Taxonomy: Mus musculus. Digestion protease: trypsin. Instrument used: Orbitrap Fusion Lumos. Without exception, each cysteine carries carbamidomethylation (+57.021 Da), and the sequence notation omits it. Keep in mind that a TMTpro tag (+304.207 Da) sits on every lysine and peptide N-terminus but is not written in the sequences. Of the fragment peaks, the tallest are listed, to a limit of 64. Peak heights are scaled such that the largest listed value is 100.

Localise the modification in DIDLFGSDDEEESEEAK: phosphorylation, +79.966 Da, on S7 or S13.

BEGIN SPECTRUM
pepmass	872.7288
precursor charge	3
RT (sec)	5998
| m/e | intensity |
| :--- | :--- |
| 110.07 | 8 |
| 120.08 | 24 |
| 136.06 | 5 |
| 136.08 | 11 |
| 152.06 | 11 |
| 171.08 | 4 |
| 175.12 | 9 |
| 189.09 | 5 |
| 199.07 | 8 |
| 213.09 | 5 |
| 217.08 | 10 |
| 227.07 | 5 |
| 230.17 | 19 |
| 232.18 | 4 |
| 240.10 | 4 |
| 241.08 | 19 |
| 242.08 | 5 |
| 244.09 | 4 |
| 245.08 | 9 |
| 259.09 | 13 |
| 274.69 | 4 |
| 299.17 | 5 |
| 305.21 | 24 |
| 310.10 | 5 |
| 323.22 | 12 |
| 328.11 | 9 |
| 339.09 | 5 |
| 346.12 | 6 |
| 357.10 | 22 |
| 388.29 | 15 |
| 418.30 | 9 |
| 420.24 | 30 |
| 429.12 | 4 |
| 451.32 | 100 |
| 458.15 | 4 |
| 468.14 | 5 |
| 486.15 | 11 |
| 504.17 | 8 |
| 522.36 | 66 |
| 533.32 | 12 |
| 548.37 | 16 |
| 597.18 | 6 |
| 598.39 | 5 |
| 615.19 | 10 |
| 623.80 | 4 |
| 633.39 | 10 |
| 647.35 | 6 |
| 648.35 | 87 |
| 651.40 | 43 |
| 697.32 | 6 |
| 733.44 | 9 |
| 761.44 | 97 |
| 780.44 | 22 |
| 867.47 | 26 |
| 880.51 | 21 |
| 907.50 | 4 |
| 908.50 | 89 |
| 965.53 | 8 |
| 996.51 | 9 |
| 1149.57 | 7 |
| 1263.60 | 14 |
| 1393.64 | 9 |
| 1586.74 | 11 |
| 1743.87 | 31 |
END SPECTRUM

Putting the modification on S7 matches y5 at 867.47 and y6 at 996.51; putting it on S13 does not. The residue carrying it is S7: DIDLFGS[+79.9663]DDEEESEEAK.

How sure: high
What each peak is:
120.08 → imm(F)
189.09 → internal-ES-28
199.07 → internal-ES-18
217.08 → internal-ES
227.07 → internal-DE-18
241.08 → internal-EE-18
245.08 → internal-DE
259.09 → internal-EE
305.21 → intact tag
328.11 → internal-EES-18
346.12 → internal-EES
420.24 → b1
451.32 → y1
522.36 → y2
533.32 → b2
633.39 → y3-18
648.35 → b3
651.40 → y3
733.44 → a4
761.44 → b4
780.44 → y4
867.47 → y5
880.51 → a5
908.50 → b5
965.53 → b6
996.51 → y6
1149.57 → b8-98
1393.64 → b10-98